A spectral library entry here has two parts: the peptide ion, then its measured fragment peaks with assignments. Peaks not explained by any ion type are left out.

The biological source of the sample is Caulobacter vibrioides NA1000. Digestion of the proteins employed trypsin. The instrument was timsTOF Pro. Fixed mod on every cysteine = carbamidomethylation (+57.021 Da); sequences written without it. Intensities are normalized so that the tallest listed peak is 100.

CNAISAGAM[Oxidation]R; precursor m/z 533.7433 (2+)
mz:608.282 ab:100 = y6
mz:721.362 ab:81 = y7
mz:544.286 ab:61 = y6-CH4SO
mz:346.118 ab:45 = b3
mz:728.404 ab:38 = y8-CH4SO
mz:275.081 ab:32 = b2
mz:457.251 ab:30 = y5-CH4SO
mz:657.368 ab:24 = y7-CH4SO
mz:521.244 ab:23 = y5
mz:329.088 ab:17 = b3-NH3
mz:524.734 ab:14 = precursor-H2O(2+)
mz:258.053 ab:13 = b2-NH3
mz:329.191 ab:7 = y3-CH4SO
mz:728.305 ab:6 = b8-NH3
mz:504.218 ab:4 = y5-NH3
mz:617.270 ab:4 = b6
Certainty: firm, 99%

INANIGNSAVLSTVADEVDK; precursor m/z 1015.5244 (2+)
mz:2030.042 ab:100 = precursor
mz:413.215 ab:16 = b4
mz:526.299 ab:15 = b5
mz:963.461 ab:13 = y9
mz:1802.905 ab:9 = y18
mz:1076.552 ab:8 = y10
mz:509.274 ab:7 = b5-NH3
mz:876.431 ab:5 = y8
mz:676.316 ab:5 = y6
mz:1175.629 ab:5 = y11
mz:697.364 ab:5 = b7
mz:775.386 ab:5 = y7
mz:680.333 ab:5 = b7-NH3
mz:1246.647 ab:5 = y12
mz:1504.767 ab:4 = y15
mz:566.291 ab:4 = b6-NH3
mz:1916.961 ab:4 = y19
mz:498.305 ab:4 = a5
mz:605.273 ab:4 = y5
mz:937.472 ab:4 = b10-NH3
mz:299.171 ab:3 = b3
mz:356.192 ab:3 = internal ANIG
mz:490.252 ab:3 = y4
mz:385.218 ab:3 = a4
mz:784.396 ab:3 = b8
mz:1050.552 ab:2 = b11-NH3
mz:361.209 ab:2 = y3
mz:1049.582 ab:2 = b11-H2O
mz:583.319 ab:2 = b6
mz:211.106 ab:2 = b2-NH3
mz:954.509 ab:2 = b10
mz:228.135 ab:2 = b2
mz:855.434 ab:1 = b9
mz:1067.590 ab:1 = b11
Certainty: firm, 99%

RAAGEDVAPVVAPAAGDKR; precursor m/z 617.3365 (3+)
mz:770.378 ab:100 = b8
mz:600.274 ab:52 = b6
mz:785.426 ab:33 = y8
mz:699.341 ab:27 = b7
mz:884.489 ab:22 = y9
mz:303.213 ab:20 = y2
mz:966.505 ab:16 = b10
mz:714.386 ab:15 = y7
mz:867.434 ab:15 = b9
mz:742.386 ab:11 = a8
mz:938.504 ab:11 = a10
mz:983.563 ab:11 = y10
mz:483.755 ab:10 = b10(2+)
mz:546.302 ab:8 = y5
mz:1136.619 ab:8 = b12
mz:1080.615 ab:7 = y11
mz:412.183 ab:5 = internal PAAGD
mz:485.245 ab:4 = b5
mz:697.358 ab:4 = y7-NH3
mz:671.346 ab:4 = a7
mz:681.340 ab:4 = b7-H2O
mz:866.486 ab:4 = y9-H2O
mz:1065.559 ab:3 = b11
mz:768.403 ab:3 = y8-NH3
mz:240.134 ab:2 = internal APA
mz:568.812 ab:2 = b12(2+)
mz:1108.608 ab:2 = a12
mz:643.848 ab:2 = b14-H2O(2+)
mz:373.137 ab:2 = internal AGED
mz:475.260 ab:2 = y4
mz:583.245 ab:2 = b6-NH3
mz:401.214 ab:2 = y3-NH3
Certainty: firm, 99%

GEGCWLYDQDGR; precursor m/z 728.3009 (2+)
mz:753.316 ab:100 = y6
mz:866.401 ab:76 = y7
mz:1052.485 ab:73 = y8
mz:590.252 ab:39 = y5
mz:1455.600 ab:31 = precursor
mz:475.223 ab:23 = y4
mz:562.206 ab:23 = a5
mz:404.130 ab:17 = b4
mz:590.200 ab:15 = b5
mz:347.118 ab:14 = internal CW
mz:606.760 ab:13 = y9(2+)
mz:572.191 ab:11 = b5-H2O
mz:347.166 ab:9 = y3
mz:685.277 ab:8 = b6-H2O
mz:866.358 ab:8 = b7
mz:736.297 ab:5 = y6-NH3
mz:458.200 ab:4 = y4-NH3
mz:226.081 ab:4 = b3-H2O
mz:573.233 ab:4 = y5-NH3
mz:735.312 ab:4 = y6-H2O
mz:1269.540 ab:3 = y10
mz:849.370 ab:3 = y7-NH3
Certainty: firm, 99%